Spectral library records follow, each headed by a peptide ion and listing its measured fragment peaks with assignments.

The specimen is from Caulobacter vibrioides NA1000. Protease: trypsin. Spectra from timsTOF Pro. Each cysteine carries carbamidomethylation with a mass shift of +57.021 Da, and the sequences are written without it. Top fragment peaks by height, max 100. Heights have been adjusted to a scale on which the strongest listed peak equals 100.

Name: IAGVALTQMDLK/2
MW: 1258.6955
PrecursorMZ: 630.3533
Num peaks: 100
229.115 6
242.150 29 b(3)
244.094 6
247.074 4
258.156 5
262.138 5
271.142 5
274.135 5
280.169 6
282.158 4
284.157 4
299.171 11 AGVA internal
306.183 4
313.220 28
314.227 16
341.219 19 b(4)
345.139 9
355.142 8
357.173 11
365.207 5
367.237 6
383.190 5
384.261 20 a(5)
385.241 11
392.165 5
400.719 4
409.206 34
412.249 4 b(5)
412.263 5
431.244 7
440.217 15
441.198 4
458.227 13
460.229 5
468.213 5
473.240 5
498.327 10
499.780 6
506.264 30 y(4)
508.263 4
514.302 6
521.290 10
525.339 7 b(6)
528.788 5
529.296 5 y(10)-18^2
543.315 7
546.286 6
549.297 5
554.282 4
559.347 4
566.304 13
571.313 9
579.314 100
580.302 8
582.299 9
590.360 4
608.378 6 b(7)-18
611.349 5
612.826 6
614.332 6
621.346 13 p-18^2
628.325 6
634.326 17 y(5)
641.343 7
656.323 7
658.320 5
662.338 5
671.381 5
672.441 5
674.386 4
684.396 4
687.403 5
692.398 54
696.375 5
701.343 8
701.372 6
706.378 8
735.372 61 y(6)
741.402 8
771.433 4
788.446 27
805.477 55
848.450 29 y(7)
851.465 5
863.485 6
886.473 10
888.519 15
901.480 4 y(8)-18
906.529 38
918.535 5
919.492 91 y(8)
983.539 6
1015.569 16
1017.552 18
1020.571 5
1034.582 19
1075.576 45 y(10)
1146.627 14 y(11)
1149.613 19
1244.671 13
How sure: almost certain

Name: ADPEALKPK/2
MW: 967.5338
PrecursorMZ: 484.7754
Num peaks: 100
213.064 4
244.163 4 y(2)
247.067 3
272.128 3
283.112 3
283.146 4
289.098 2
298.137 11 PEA internal
299.142 13
302.106 2
308.162 3
311.101 2
313.222 3 ALK internal
314.167 4 EAL internal
328.694 3
335.134 2
339.199 3
342.123 3
370.208 5
371.139 2
372.261 5 y(3)
373.724 2
374.230 3
376.273 2
382.745 2
383.231 14 y(7)-17^2
384.768 2
385.128 2
402.172 2
403.230 5
404.148 3
411.224 17 PEAL internal
422.161 14
424.253 2
426.239 2
428.186 3
433.208 3
438.199 4
440.217 2
443.170 3
443.272 3
444.183 19
447.708 3
449.250 3 y(8)^2
460.717 4
466.196 3 b(5)-18
472.261 3
498.279 3
504.282 3
513.238 11
525.195 2
538.370 3
539.317 13 PEALK internal
541.236 2
543.248 11
546.276 2
556.379 43 y(5)
557.336 3
567.238 14
571.213 2
572.225 3
573.222 3
588.262 3
590.245 6
597.284 3 b(6)
606.264 2
608.279 3
617.270 2
619.310 2
635.273 3
637.370 2
638.259 2
642.300 3
650.386 2
652.272 5
658.250 3
667.413 8 y(6)-18
670.275 5
670.309 2
685.423 38 y(6)
686.286 3
692.295 5
697.299 3
699.336 2
700.279 15
700.291 19
714.306 7
722.305 10
743.417 2
769.369 2
782.477 100 y(7)
783.340 3
785.378 7
813.377 18
819.342 2
839.368 10
850.345 5
870.382 8
879.359 5
968.447 19
How sure: almost certain